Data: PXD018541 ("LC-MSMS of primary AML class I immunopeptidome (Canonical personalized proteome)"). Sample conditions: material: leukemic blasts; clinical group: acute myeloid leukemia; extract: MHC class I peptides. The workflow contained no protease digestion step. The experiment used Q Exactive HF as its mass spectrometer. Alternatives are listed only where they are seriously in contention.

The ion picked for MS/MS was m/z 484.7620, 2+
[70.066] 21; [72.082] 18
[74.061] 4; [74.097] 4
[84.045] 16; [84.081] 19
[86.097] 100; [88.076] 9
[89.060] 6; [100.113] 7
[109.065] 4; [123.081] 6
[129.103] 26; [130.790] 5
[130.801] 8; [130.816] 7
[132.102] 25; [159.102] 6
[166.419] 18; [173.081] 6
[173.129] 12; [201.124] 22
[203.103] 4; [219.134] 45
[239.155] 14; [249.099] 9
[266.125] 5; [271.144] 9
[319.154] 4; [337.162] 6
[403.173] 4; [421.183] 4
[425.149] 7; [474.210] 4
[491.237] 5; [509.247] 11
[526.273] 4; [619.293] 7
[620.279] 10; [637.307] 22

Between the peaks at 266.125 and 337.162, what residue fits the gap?
The interval measures 71.037 and matches alanine (A), residue mass 71.037.

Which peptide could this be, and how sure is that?
QHATAQLSL
ID confidence: 0.99

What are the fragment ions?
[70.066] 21 ?; [72.082] 18 ?
[74.061] 4 imm T; [74.097] 4 ?
[84.045] 16 imm Q-NH3; [84.081] 19 ?
[86.097] 100 imm L/I; [88.076] 9 ?
[89.060] 6 ?; [100.113] 7 ?
[109.065] 4 ?; [123.081] 6 ?
[129.103] 26 ?; [130.790] 5 ?
[130.801] 8 ?; [130.816] 7 ?
[132.102] 25 y1; [159.102] 6 ?
[166.419] 18 ?; [173.081] 6 ?
[173.129] 12 ?; [201.124] 22 y2-H2O
[203.103] 4 ?; [219.134] 45 y2
[239.155] 14 ?; [249.099] 9 b2-NH3
[266.125] 5 b2; [271.144] 9 ?
[319.154] 4 b6++; [337.162] 6 b3
[403.173] 4 ?; [421.183] 4 b4-NH3
[425.149] 7 ?; [474.210] 4 ?
[491.237] 5 b5-H2O; [509.247] 11 b5
[526.273] 4 ?; [619.293] 7 b6-H2O
[620.279] 10 b6-NH3; [637.307] 22 b6

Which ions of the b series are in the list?
b2, b3, b5 and b6.

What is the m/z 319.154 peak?
m/z 319.154: b6++, the first 6 residues (QHATAQ), charge 2+.

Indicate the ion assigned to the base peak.
Assignment for m/z 86.097: imm L/I, i.e. the immonium ion of leucine or isoleucine.

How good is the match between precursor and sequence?
Taking 484.7616 as the calculated m/z, the error equals +0.8 ppm.